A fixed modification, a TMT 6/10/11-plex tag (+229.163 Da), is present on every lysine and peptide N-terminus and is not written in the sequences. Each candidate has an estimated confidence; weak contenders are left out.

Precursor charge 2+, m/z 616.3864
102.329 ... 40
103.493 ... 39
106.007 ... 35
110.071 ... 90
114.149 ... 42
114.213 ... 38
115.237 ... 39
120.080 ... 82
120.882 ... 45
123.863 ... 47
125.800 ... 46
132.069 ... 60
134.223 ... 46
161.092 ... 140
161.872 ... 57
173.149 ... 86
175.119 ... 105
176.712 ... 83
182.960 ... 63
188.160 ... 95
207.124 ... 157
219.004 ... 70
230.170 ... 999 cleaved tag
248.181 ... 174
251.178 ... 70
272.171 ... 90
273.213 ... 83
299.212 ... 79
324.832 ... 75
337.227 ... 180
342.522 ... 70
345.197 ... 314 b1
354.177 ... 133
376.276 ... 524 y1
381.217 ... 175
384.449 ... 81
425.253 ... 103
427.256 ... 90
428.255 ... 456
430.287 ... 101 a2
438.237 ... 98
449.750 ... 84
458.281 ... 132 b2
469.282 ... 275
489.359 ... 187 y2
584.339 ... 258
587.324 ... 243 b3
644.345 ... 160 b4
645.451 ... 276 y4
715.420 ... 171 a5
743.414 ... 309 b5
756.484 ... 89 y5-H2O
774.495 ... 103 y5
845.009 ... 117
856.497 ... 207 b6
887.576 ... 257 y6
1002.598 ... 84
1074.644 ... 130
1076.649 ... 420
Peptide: DIEGVIK (confidence 50%) or DLEGVLK (confidence 50%)

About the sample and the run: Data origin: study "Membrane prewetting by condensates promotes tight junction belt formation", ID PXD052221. Material from Canis lupus familiaris was analysed. Recorded for this sample: strain: MDCK-II. Proteins were cut into peptides with trypsin. Which instrument? Orbitrap Fusion Lumos.